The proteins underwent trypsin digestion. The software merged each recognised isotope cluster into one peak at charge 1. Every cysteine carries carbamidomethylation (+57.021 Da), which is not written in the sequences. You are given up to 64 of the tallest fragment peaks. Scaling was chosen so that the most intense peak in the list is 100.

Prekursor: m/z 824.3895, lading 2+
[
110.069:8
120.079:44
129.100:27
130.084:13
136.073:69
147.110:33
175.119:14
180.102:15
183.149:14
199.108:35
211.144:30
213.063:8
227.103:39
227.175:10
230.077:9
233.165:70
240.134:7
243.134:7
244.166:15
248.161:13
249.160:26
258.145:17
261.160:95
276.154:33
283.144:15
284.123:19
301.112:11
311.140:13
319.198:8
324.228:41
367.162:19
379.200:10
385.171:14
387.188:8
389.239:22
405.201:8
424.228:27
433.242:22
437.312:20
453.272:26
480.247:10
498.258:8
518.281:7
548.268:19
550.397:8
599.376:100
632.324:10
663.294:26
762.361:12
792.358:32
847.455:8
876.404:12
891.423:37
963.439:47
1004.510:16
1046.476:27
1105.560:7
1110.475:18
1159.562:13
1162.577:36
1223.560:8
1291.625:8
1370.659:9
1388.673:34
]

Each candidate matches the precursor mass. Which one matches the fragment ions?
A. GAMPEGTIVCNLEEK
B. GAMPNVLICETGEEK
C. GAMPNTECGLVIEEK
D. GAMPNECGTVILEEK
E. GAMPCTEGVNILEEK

A
How many b and y ions match? 12 for A, 5 for B, 6 for C, 6 for D and 6 for E.

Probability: 99%
Ions assigned: 147.110 [y1]; 276.154 [y2]; 405.201 [y3]; 518.281 [y4]; 632.324 [y5]; 792.358 [y6]; 891.423 [y7]; 1004.510 [y8]; 1105.560 [y9]; 1162.577 [y10]; 1291.625 [y11]; 1388.673 [y12]; 130.084 [y1-NH3]; 258.145 [y2-H2O]; 387.188 [y3-H2O]; 1370.659 [y12-H2O]; 284.123 [int(PEG)]; 385.171 [int(PEGT)]; 498.258 [int(PEGTI)]